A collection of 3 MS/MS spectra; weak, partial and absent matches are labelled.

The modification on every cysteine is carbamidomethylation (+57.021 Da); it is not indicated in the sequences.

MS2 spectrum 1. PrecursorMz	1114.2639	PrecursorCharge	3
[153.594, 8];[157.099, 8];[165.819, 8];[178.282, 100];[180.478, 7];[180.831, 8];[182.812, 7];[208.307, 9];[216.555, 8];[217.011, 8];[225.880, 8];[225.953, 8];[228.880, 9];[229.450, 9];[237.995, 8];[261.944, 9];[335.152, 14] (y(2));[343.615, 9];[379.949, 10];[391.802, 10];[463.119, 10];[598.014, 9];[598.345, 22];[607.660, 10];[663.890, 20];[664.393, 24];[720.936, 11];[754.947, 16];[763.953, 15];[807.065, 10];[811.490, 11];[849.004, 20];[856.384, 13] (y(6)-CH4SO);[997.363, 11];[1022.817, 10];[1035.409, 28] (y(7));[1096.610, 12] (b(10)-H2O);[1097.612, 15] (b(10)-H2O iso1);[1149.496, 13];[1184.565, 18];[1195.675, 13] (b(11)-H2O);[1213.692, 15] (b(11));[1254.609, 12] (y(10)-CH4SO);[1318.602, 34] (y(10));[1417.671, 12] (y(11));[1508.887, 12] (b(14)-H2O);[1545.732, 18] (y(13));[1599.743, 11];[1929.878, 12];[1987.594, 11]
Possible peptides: {"YPVLLVDNLSVLLSLGVGAVAVLDFM(+15.99)QYCR": "60%"}

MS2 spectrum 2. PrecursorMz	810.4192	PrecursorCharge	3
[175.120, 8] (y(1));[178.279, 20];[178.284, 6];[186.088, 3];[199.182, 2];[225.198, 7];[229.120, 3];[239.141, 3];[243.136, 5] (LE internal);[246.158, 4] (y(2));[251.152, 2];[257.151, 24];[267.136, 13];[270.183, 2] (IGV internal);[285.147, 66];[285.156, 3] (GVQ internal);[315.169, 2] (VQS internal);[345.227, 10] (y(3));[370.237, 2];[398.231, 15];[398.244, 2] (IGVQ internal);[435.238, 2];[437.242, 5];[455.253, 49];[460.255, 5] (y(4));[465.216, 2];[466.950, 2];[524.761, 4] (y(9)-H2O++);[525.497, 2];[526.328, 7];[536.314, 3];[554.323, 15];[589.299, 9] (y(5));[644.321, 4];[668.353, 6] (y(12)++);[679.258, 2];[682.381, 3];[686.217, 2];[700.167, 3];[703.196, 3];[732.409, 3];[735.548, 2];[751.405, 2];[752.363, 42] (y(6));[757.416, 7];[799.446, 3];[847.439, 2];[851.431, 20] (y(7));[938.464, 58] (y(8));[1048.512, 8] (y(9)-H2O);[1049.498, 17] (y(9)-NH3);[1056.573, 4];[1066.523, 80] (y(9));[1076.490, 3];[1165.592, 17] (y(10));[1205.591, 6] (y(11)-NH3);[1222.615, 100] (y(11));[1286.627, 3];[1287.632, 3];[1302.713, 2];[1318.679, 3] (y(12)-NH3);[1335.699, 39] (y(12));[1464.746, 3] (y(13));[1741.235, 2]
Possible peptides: {"LTYGCTRLEIGVQSVYEDVAR": "99%"}

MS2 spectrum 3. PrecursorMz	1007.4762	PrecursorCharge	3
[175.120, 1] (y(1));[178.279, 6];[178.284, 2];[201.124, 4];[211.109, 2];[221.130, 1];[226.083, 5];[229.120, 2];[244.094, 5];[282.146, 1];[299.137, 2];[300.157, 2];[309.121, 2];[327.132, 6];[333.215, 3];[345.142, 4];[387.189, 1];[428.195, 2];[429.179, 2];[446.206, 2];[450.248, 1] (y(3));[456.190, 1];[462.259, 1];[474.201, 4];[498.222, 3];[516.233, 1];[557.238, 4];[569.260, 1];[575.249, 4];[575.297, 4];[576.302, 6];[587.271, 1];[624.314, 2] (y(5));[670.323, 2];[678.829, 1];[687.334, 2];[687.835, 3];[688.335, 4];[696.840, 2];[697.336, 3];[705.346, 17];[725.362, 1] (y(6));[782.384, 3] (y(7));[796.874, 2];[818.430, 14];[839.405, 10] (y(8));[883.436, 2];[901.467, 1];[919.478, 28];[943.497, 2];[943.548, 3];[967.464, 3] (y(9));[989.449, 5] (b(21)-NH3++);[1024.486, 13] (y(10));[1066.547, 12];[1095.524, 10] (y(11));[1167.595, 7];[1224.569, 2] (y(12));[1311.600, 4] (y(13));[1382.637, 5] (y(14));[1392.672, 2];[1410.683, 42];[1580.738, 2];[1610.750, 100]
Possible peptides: {"MAAADTCGAGTLSSRSVASEAGQGGTSSFQR picked at isotope +2": "90%"}

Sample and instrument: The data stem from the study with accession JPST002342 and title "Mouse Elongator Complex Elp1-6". Source organism: Mus musculus. Crosslinking mass spectrometry of the recombinant mouse Elongator complex (ELP1-6), purified from insect cells, was used to validate the crosslinking approach against the known mouse structure before studying human Elongator. The complex was photo-crosslinked, digested and fractionated by size exclusion chromatography, and each fraction was acquired separately. Proteolysis: trypsin. The mass spectrometer was Orbitrap Fusion Lumos.